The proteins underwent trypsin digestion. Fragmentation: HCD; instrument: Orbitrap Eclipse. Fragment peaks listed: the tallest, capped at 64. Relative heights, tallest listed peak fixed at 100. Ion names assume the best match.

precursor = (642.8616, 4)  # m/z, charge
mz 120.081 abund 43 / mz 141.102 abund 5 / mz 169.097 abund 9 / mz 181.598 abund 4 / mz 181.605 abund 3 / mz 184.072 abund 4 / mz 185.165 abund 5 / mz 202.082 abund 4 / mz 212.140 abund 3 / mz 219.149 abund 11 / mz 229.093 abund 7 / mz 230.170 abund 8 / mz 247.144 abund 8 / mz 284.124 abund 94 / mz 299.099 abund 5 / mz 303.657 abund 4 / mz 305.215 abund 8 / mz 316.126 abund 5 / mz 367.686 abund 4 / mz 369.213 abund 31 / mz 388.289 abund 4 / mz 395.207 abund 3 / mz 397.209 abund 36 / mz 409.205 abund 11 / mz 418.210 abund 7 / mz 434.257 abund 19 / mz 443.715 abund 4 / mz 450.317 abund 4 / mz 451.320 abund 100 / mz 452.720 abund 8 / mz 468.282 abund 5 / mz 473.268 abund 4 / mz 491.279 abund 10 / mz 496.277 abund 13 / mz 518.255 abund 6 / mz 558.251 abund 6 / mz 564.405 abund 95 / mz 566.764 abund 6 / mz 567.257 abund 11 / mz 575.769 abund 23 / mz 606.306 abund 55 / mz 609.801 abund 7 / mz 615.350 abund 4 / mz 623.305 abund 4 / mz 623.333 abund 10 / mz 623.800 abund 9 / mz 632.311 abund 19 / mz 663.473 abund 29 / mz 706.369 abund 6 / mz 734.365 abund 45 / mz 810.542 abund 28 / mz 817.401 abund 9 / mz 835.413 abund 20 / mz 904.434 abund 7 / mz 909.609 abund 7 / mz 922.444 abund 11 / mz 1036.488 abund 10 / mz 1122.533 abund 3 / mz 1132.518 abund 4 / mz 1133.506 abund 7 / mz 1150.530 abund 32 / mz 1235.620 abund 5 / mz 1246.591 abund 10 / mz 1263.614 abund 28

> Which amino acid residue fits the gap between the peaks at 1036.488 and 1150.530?
Gap of 114.042 observed, consistent with residue mass 114.043 for asparagine (N).

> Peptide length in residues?
Residue count: 18.

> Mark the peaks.
451.320: y1, 564.405: y2, 663.473: y3, 810.542: y4, 909.609: y5, 434.257: b1, 491.279: b2, 606.306: b3, 734.365: b4, 835.413: b5, 922.444: b6, 1036.488: b7, 1150.530: b8, 1263.614: b9, 473.268: b2-H2O, 817.401: b5-H2O, 904.434: b6-H2O, 1132.518: b8-H2O, 1133.506: b8-NH3, 1246.591: b9-NH3, 706.369: a4, 1122.533: a8, 1235.620: a9, 141.102: int(PA-CO), 169.097: int(PA), 184.072: int(SN-H2O), 202.082: int(SN), 219.149: int(VF-CO), 229.093: int(NN), 247.144: int(VF), 284.124: int(PAD), 316.126: int(SNN), 397.209: int(IPAD), 496.277: int(PADIV), 120.081: immonium F, 305.215: tag ion

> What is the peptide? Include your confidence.
(tmtpro)-EGDQTSNNIPADIVFVLK(tmtpro) [confident]

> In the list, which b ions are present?
b1, b2, b3, b4, b5, b6, b7, b8 and b9.

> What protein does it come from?
DnaJ homolog subfamily B member 1 (Dnajb1, Q9QYJ3), residues 223 to 240.

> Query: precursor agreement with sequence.
The theoretical m/z is 642.8596, which gives an error of +3.1 ppm.

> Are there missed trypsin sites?
No.